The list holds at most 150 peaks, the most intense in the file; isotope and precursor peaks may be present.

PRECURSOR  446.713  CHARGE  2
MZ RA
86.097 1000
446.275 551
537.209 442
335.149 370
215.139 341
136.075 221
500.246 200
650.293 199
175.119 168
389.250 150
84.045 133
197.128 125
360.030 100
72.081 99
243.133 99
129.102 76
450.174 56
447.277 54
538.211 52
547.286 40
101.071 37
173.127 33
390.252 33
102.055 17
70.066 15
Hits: {"ELISDC(+57.02)R": "99%"}
Modified residues: carbamidomethylation on C6
Elemental formula: C35H61N11O14S
Theoretical neutral mass: 891.4120 Da
Intensity explained: 62%
Bonds covered: 5 of 6
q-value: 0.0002
Taxon: Pseudomonas putida
Neutral mass: 891.411 Da
Stretches of unproven order: E1-L2
Peaks accounted for: 84.05 = imm(E-H2O) | 86.10 = imm(L/I) | 102.06 = a1 | 175.12 = y1 | 215.14 = a2 | 243.13 = b2 | 335.15 = y2 | 450.17 = y3 | 537.21 = y4 | 538.21 = y4 isotope | 650.29 = y5

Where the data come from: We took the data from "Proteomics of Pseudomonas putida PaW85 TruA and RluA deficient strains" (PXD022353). Taxon: Pseudomonas putida KT2440. Protease for the digest: trypsin. Acquisition instrument: LTQ Orbitrap XL.